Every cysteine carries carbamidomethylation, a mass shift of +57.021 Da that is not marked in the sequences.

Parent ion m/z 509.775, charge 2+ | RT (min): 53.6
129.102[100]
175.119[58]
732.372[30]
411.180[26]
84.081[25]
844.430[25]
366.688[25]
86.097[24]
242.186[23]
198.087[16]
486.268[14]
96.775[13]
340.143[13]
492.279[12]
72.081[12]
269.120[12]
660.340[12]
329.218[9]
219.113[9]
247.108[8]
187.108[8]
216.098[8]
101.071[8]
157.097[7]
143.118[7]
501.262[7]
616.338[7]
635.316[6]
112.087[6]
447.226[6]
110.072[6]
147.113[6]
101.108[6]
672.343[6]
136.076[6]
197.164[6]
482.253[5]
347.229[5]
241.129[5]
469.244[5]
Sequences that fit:
#1 GVGYRPVDR (85%)
Modified residues: none | Monoisotopic mass: 1017.5356 Da | Matched intensity: 41% | Cleavages seen: 3 of 8 | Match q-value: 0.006 | Order not shown by the fragments: G1-V2, G3-R5, P6-D8
Ion assignments:
129.102	a2
175.119	y1
844.430	b8
486.268	y4
72.081	immonium V
157.097	b2
501.262	p-17(2+)
112.087	immonium R-17
136.076	immonium Y
469.244	y4-17

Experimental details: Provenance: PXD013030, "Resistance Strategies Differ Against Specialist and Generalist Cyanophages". The digesting enzyme was trypsin. Mass spectrometer: Q Exactive. Fragmentation method: HCD.